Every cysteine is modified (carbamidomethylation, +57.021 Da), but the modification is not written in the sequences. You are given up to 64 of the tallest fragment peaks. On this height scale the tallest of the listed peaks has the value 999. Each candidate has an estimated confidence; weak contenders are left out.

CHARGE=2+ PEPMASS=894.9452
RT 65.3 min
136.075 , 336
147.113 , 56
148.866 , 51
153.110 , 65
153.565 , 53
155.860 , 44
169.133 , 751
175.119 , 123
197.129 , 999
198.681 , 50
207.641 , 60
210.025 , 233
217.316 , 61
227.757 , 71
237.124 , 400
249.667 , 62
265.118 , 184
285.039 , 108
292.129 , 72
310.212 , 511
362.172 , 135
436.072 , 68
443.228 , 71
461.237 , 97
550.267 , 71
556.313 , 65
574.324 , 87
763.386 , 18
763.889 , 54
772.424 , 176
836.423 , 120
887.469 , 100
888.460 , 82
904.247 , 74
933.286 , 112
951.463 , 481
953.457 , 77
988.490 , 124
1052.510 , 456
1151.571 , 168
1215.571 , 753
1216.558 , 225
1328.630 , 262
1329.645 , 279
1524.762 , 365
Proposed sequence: TYPVIYTN[Deamidated]SM[Oxidation]NTVLR
Confidence in the match: 95%
PTMs: deamidation on N8 and oxidation on M10
Molecular formula: C79H125N19O26S
Monoisotopic mass: 1787.8764 Da
Backbone bonds with an ion: 8 of 14
Protein match: Dynein, axonemal, heavy chain 3, isoform D (Dnah3, Q9VZ77)
Location: 4123-4137
Neutral mass: 1787.876 Da
Stretches of unproven order: T1-Y2, S9-L14
Peak labels:
136.075 , 336 "immonium Y"
147.113 , 56 "unknown"
148.866 , 51 "unknown"
153.110 , 65 "unknown"
153.565 , 53 "unknown"
155.860 , 44 "unknown"
169.133 , 751 "int(PV-CO)"
175.119 , 123 "y1"
197.129 , 999 "int(PV)"
198.681 , 50 "unknown"
207.641 , 60 "unknown"
210.025 , 233 "unknown"
217.316 , 61 "unknown"
227.757 , 71 "unknown"
237.124 , 400 "a2"
249.667 , 62 "unknown"
265.118 , 184 "b2"
285.039 , 108 "unknown"
292.129 , 72 "unknown"
310.212 , 511 "int(PVI)"
362.172 , 135 "b3"
436.072 , 68 "unknown"
443.228 , 71 "b4-H2O"
461.237 , 97 "b4"
550.267 , 71 "unknown"
556.313 , 65 "b5-H2O"
574.324 , 87 "b5"
763.386 , 18 "unknown"
763.889 , 54 "unknown"
772.424 , 176 "unknown"
836.423 , 120 "y7"
887.469 , 100 "unknown"
888.460 , 82 "unknown"
904.247 , 74 "unknown"
933.286 , 112 "unknown"
951.463 , 481 "y8"
953.457 , 77 "b8"
988.490 , 124 "unknown"
1052.510 , 456 "y9"
1151.571 , 168 "y10-CH4SO"
1215.571 , 753 "y10"
1216.558 , 225 "unknown"
1328.630 , 262 "y11"
1329.645 , 279 "y11 isotope"
1524.762 , 365 "y13"

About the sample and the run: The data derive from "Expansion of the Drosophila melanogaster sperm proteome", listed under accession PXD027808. The origin of the sample is Drosophila melanogaster. Digestion was done with trypsin. The instrument was Q Exactive.